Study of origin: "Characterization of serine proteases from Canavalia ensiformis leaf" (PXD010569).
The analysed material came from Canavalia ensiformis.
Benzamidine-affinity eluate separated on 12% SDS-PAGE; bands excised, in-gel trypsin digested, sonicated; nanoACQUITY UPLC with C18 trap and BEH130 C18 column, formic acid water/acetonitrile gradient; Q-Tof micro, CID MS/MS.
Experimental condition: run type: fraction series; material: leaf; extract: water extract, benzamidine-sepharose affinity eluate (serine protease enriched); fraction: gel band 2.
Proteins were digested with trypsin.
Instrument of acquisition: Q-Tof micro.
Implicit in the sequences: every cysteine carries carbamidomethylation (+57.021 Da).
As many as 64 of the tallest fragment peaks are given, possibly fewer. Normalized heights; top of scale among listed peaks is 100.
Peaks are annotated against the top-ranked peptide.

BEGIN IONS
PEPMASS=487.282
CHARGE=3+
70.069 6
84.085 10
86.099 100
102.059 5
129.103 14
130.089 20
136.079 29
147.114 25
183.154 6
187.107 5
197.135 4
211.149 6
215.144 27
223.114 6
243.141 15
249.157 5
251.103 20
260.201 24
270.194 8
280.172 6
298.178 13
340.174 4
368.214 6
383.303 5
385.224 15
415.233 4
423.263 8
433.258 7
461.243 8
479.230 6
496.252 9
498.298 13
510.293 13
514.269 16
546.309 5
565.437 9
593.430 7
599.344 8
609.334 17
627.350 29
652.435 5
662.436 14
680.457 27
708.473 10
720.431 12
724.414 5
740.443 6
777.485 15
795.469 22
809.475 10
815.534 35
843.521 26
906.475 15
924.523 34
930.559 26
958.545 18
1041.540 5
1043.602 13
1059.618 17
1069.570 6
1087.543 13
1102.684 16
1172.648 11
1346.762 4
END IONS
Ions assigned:
- 86.099: imm(L/I)
- 136.079: imm(Y)
- 627.350: b5
- 215.144: a2
- 147.114: y1
- 260.201: y2
- 130.089: y1-NH3
- 609.334: b5-H2O
- 514.269: int(EDLR)
- 1102.684: y9
- 385.224: int(DLR)
- 129.103: y1-H2O
- 298.178: int(PIS)
- 510.293: y4
- 720.431: y6
- 461.243: int(PISY)
- 423.263: y3
- 740.443: b6
- 1346.762: y11
Suggested sequence: LEDLRIPISYIK
How sure: 0.99
Elemental formula: C68H114N16O19
Share of listed intensity explained: 43%
Bond coverage: 8 of 11
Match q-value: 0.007